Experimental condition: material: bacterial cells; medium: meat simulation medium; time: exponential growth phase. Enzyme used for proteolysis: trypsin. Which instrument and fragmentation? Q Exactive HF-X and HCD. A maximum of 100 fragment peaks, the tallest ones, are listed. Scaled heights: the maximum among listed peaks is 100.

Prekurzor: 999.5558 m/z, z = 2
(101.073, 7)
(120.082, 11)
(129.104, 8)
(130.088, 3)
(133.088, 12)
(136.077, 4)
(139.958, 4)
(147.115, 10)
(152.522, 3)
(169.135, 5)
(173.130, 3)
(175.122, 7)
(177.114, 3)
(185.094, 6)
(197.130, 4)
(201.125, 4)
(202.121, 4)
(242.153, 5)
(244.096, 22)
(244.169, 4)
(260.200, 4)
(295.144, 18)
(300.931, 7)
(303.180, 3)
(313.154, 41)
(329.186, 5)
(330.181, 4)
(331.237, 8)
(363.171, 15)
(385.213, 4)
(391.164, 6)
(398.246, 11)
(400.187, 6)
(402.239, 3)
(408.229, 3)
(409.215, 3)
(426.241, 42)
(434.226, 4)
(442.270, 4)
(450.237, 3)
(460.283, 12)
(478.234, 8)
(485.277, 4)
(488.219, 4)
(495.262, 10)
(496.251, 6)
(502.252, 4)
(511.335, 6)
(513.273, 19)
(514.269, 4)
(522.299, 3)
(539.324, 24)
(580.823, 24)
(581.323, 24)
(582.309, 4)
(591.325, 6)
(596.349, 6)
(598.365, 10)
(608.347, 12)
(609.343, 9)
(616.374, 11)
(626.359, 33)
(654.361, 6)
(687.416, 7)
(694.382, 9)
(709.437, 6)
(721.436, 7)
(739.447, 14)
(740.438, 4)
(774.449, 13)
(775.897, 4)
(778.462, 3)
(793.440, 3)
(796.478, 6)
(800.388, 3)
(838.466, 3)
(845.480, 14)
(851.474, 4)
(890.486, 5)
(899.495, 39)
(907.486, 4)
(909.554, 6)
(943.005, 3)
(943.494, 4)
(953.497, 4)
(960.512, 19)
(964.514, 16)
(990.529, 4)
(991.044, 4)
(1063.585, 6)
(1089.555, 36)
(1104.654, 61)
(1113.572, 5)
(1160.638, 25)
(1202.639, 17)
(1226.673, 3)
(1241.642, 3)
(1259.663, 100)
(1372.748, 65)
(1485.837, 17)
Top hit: LSPSQIIGLEDASAGVEAIK - very strong
Modifications: none; Elemental formula: C87H148N22O31; Theoretical neutral mass: 1997.0681 Da; Species: Leuconostoc gelidum; Neutral mass: 1997.097 Da
Matched peaks:
| m/z | ion |
|---|---|
| 147.115 | y1 +K |
| 260.200 | y2 +I |
| 331.237 | y3 +A |
| 460.283 | y4 +E |
| 616.374 | y6 +GV |
| 687.416 | y7 +A |
| 774.449 | y8 +S |
| 845.480 | y9 +A |
| 960.512 | y10 +D |
| 1089.555 | y11 +E |
| 1202.639 | y12 +L |
| 1259.663 | y13 +G |
| 1372.748 | y14 +I |
| 1485.837 | y15 +I |
| 899.495 | y18^2+ +PSQ |
| 943.005 | y19^2+ +S |
| 201.125 | b2 +LS |
| 385.213 | b4 +PS |
| 513.273 | b5 +Q |
| 626.359 | b6 +I |
| 739.447 | b7 +I |
| 909.554 | b9 +GL |
| 129.104 | y1-18 |
| 130.088 | y1-17 |
| 442.270 | y4-18 |
| 598.365 | y6-18 |
| 1241.642 | y13-18 |
| 890.486 | y18-18^2+ |
| 495.262 | b5-18 |
| 496.251 | b5-17 |
| 608.347 | b6-18 |
| 721.436 | b7-18 |
| 778.462 | b8-18 |
| 173.130 | a2 |
| 485.277 | a5 |
| 991.044 | parent-17^2+ |
| 185.094 | int. SP |
| 242.153 | int. QI |
| 295.144 | int. PSQ-18 |
| 313.154 | int. PSQ |
| 329.186 | int. SQI |
| 400.187 | int. SPSQ |
| 426.241 | int. PSQI |
| 539.324 | int. PSQII |
| 596.349 | int. PSQIIG |
| 101.073 | Imm-Q |